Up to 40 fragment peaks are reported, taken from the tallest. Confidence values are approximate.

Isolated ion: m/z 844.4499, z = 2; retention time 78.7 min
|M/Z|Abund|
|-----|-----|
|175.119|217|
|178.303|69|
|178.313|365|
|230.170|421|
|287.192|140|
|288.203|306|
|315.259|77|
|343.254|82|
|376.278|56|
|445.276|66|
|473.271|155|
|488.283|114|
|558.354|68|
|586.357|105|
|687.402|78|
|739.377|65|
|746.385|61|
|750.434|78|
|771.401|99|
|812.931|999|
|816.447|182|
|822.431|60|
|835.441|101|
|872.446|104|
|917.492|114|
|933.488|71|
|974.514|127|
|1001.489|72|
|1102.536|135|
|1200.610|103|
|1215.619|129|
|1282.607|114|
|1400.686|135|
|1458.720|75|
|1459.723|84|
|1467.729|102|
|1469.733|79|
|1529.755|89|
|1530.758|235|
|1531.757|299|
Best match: (+229.16)-GWLTETGPEAELR
Conf.: 0.99
Modifications: a TMT 6/10/11-plex tag on the N-terminus | Elemental formula: C72[13C]4H119N18[15N]O24 | Precursor error: +4.3 ppm | Explained intensity: 48% | Cleavages seen: 10 of 12 | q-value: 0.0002 | Order taken from the database: P8-E9, A10-E11
Fragment ions: 175.119 y1 | 288.203 y2 | 488.283 y4 | 771.401 y7 | 872.446 y8 | 1001.489 y9 | 1102.536 y10 | 1215.619 y11 | 287.192 b1 | 473.271 b2 | 586.357 b3 | 687.402 b4 | 816.447 b5 | 917.492 b6 | 974.514 b7 | 1200.610 b9 | 1400.686 b11 | 445.276 a2 | 835.441 precursor-H2O^2 | 230.170 intact tag

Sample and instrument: Organism(s): Arabidopsis thaliana. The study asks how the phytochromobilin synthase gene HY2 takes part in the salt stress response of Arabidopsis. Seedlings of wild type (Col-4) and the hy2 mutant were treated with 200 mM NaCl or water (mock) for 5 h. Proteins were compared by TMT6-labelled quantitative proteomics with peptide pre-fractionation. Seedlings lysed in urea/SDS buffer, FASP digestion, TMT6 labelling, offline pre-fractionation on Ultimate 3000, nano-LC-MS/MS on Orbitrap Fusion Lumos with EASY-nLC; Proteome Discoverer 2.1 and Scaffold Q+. Sample conditions: strain: Col-4; material: seedlings; genotype: wild type; medium: half-strength Murashige and Skoog, 1% sucrose, agar; fraction: 5. Proteolysis was carried out with trypsin. The fragmentation method was HCD, and the measurements were made on Orbitrap Fusion Lumos.